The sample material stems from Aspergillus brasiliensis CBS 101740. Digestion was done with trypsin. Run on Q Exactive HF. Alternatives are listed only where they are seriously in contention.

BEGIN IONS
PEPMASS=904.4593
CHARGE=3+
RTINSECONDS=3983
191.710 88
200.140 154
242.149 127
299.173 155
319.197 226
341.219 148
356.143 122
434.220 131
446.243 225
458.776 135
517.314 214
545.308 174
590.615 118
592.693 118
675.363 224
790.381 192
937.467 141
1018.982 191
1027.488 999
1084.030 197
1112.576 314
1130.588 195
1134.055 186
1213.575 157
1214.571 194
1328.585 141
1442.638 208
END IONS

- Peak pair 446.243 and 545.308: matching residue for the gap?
  They sit 99.065 apart, and that matches valine (V) (residue mass 99.068).

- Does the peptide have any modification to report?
  Modifications to report: none.

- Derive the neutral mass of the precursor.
  2710.356 Da, obtained as 3 × (m/z − 1.00728).

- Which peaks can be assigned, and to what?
  1027.488,y17 2+
319.197,y3
446.243,b4
675.363,y6
517.314,a5
1442.638,y12
1084.030,y18 2+
1130.588,b19-H2O 2+
1214.571,y10 isotope
790.381,y7
1018.982,b17 2+
545.308,b5
1213.575,y10
299.173,int. GIQ
341.219,int. IQV
1328.585,y11
937.467,y8
434.220,y4
242.149,int. IQ
356.143,int. PEE

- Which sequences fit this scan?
  FGIQVIPEEKKNDFEFDIQDATK - 0.99

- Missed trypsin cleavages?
  Cleavage did not occur after K10 and K11; the total is 2.

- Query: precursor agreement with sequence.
  Against the calculated m/z of 904.4569, the error is +2.6 ppm.

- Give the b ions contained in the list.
  b4, b5 and b17.